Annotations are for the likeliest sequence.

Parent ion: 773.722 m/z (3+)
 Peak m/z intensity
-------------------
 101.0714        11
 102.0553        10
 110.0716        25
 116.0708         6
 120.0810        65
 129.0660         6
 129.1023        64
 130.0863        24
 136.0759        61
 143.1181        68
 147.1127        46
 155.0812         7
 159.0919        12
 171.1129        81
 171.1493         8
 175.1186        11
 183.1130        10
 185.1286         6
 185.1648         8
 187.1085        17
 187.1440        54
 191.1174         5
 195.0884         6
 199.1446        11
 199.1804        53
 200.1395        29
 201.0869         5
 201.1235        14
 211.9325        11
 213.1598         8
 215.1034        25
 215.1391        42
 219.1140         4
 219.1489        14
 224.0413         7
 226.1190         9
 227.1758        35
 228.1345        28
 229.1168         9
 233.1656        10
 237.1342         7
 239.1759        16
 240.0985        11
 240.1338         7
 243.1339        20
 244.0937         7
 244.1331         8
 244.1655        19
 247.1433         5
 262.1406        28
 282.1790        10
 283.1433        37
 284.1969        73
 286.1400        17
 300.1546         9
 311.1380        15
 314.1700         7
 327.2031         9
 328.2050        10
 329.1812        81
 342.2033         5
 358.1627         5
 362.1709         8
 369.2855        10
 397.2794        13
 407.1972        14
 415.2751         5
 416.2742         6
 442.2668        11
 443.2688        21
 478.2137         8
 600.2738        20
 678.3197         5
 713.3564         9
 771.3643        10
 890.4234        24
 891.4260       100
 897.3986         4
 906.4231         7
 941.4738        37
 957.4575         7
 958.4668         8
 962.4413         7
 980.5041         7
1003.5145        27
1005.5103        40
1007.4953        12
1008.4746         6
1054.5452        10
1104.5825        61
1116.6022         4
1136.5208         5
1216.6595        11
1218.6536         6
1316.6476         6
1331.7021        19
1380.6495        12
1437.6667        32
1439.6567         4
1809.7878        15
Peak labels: 101.0714: imm(Q); 102.0553: imm(E); 120.0810: imm(F); 129.1023: y1-18; 130.0863: y1-17; 143.1181: a2; 147.1127: y1; 171.1129: b2; 284.1969: b3; 369.2855: a4; 397.2794: b4; 407.1972: y3; 678.3197: y5; 906.4231: y7; 1007.4953: y8; 1136.5208: y9; 1380.6495: y11; 1437.6667: y12; 1809.7878: y15
Best hit: AVLLIEQDGPFETVERDMEK - secure, 99%
Elemental formula: C101H163N25O35S
Monoisotopic mass: 2318.1464 Da
Share of listed intensity explained: 29%
Backbone bonds with an ion: 12 of 19
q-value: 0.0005
Protein match: Glycolate oxidase subunit GlcD (glcD, P94535)
Location: 275-294
Protein's organism: Bacillus subtilis

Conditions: Material from Bacillus subtilis subsp. subtilis str. 168 was analysed. Sample details: strain: 168. For digestion, trypsin was used. MS/MS acquired on Q Exactive.